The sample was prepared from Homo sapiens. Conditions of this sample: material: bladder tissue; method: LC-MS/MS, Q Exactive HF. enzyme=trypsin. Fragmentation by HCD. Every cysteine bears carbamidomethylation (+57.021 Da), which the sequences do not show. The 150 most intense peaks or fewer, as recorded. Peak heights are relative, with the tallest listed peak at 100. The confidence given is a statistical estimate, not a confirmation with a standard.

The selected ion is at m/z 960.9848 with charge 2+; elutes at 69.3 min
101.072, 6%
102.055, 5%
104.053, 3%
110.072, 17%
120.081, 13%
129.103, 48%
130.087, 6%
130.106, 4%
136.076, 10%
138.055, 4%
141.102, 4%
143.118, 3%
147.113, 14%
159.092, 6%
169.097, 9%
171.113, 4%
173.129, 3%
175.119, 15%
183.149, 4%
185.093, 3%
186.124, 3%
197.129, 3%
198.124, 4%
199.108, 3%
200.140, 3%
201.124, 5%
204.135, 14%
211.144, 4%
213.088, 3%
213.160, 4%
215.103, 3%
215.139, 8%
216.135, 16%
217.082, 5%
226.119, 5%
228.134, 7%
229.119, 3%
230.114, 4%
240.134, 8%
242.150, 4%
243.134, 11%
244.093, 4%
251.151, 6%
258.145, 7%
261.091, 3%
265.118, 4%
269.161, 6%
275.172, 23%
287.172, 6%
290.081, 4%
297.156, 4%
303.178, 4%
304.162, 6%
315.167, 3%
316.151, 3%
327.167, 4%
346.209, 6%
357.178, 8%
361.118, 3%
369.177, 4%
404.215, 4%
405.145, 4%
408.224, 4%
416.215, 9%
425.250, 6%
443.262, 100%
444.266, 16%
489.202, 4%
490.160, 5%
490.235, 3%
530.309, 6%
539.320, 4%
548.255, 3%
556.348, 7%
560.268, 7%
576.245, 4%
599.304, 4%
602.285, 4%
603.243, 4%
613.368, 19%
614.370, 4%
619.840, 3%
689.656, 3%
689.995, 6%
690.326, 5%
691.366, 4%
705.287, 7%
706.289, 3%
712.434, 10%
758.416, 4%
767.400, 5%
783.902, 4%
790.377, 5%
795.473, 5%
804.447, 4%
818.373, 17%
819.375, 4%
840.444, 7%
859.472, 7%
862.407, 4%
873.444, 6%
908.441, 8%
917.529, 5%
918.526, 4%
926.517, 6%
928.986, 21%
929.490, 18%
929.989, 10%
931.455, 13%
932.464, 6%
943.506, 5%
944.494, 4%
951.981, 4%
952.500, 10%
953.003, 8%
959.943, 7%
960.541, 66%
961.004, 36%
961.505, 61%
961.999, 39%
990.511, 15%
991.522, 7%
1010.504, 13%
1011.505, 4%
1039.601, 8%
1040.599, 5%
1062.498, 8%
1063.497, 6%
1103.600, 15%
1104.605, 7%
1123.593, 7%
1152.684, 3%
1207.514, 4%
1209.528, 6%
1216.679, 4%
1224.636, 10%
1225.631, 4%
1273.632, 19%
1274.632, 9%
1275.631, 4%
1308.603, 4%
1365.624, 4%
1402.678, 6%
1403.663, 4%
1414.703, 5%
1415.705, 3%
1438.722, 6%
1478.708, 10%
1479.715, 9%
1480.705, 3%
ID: SKAECEILMM(+15.99)VGLPAAGK
Assignment confidence: 0.99
Elemental formula: C81H141N21O26S3 | Precursor mass error: +1.6 ppm | Protein: Heterogeneous nuclear ribonucleoprotein U-like protein 1 (HNRNPUL1, Q9BUJ2) | Residues: 417-434 | Taxon: Homo sapiens | Precursor neutral mass: 1919.955 Da | Residues whose order the peaks leave open: S1-K2
Labelled peaks:
- 147.113: y1+
- 204.135: y2+
- 275.172: y3+
- 346.209: y4+
- 443.262: y5+
- 556.348: y6+
- 613.368: y7+
- 712.434: y8+
- 859.472: y9+
- 990.511: y10+
- 1103.600: y11+
- 1216.679: y12+
- 216.135: b2+
- 287.172: b3+
- 416.215: b4+
- 576.245: b5+
- 705.287: b6+
- 818.373: b7+
- 931.455: b8+
- 1062.498: b9+
- 1209.528: b10+
- 1308.603: b11+
- 1365.624: b12+
- 1478.708: b13+
- 129.103: y1-H2O+
- 130.087: y1-NH3+
- 186.124: y2-H2O+
- 258.145: y3-NH3+
- 539.320: y6-NH3+
- 795.473: y9-CH4SO+
- 926.517: y10-CH4SO+
- 1039.601: y11-CH4SO+
- 1152.684: y12-CH4SO+
- 198.124: b2-H2O+
- 199.108: b2-NH3+
- 269.161: b3-H2O+
- 1414.703: b13-CH4SO+
- 790.377: a7+
- 928.986: prec-CH4SO++
- 951.981: prec-H2O++
- 141.102: internal PA-CO
- 143.118: internal GL-CO
- 169.097: internal PA
- 171.113: internal GL
- 183.149: internal LP-CO
- 200.140: internal KA
- 211.144: internal LP
- 240.134: internal PAA
- 290.081: internal EC
- 297.156: internal PAAG
- 361.118: internal AEC
- 490.160: internal AECE
- 102.055: E immonium
- 104.053: M immonium
- 130.106: y1-H2O+ isotope
- 444.266: y5+ isotope
- 614.370: y7+ isotope
- 706.289: b6+ isotope
- 819.375: b7+ isotope
- 929.490: prec-CH4SO++ isotope
- 929.989: prec-CH4SO++ 2nd isotope
- 932.464: b8+ isotope
- 991.522: y10+ isotope
- 1040.599: y11-CH4SO+ isotope
- 1063.497: b9+ isotope
- 1104.605: y11+ isotope
- 1415.705: b13-CH4SO+ isotope
- 1479.715: b13+ isotope
Probably co-isolated: EIIQDVTLHDLDVANAR, 2+, precursor 961.51. Ions: y1+ 175.119, b2+ 243.134, y5+ 530.309, b5+ 599.304, y7+ 758.416, y8+ 873.444, y9+ 1010.504, y10+ 1123.593, y11+ 1224.636, y13+ 1438.722